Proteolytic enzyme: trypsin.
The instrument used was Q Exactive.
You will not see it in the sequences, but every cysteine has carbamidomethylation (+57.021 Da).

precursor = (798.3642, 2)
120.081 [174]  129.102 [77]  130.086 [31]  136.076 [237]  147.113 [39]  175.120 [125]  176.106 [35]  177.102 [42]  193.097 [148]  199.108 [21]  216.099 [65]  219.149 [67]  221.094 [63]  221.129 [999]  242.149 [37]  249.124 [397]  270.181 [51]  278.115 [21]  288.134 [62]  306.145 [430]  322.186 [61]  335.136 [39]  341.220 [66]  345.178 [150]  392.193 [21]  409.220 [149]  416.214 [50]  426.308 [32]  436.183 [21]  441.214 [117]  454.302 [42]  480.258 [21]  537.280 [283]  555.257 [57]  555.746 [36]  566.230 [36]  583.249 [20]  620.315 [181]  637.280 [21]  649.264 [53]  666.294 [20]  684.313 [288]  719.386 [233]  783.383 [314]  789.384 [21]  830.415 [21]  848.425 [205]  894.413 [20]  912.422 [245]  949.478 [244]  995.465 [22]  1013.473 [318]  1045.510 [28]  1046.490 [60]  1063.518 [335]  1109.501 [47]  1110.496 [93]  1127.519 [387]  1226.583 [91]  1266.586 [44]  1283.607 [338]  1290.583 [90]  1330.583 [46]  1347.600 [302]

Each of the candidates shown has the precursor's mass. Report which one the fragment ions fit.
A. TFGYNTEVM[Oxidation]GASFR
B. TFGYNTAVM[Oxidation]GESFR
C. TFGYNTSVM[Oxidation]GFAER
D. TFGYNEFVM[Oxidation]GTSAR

Final answer: A, TFGYNTEVM[Oxidation]GASFR. b and y ions matched to peaks: 16 for A, 11 for B, 9 for C and 8 for D.

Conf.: 0.99
Annotated peaks:
175.12,y1
322.19,y2
409.22,y3
480.26,y4
537.28,y5
684.31,y6
783.38,y7
392.19,y7^2
1013.47,y9
1127.52,y10
1290.58,y11
1347.60,y12
249.12,b2
306.15,b3
583.25,b5
912.42,b8
620.32,y6-CH4SO
719.39,y7-CH4SO
848.43,y8-CH4SO
949.48,y9-CH4SO
995.47,y9-H2O
1063.52,y10-CH4SO
1109.50,y10-H2O
1110.50,y10-NH3
555.26,y10-H2O^2
555.75,y10-NH3^2
1226.58,y11-CH4SO
637.28,y11-NH3^2
1283.61,y12-CH4SO
1330.58,y12-NH3
288.13,b3-H2O
566.23,b5-NH3
666.29,b6-H2O
894.41,b8-H2O
221.13,a2
193.10,internal GY-CO
216.10,internal NT
221.09,internal GY
278.12,internal YN
335.14,internal GYN
436.18,internal GYNT
120.08,immonium F
136.08,immonium Y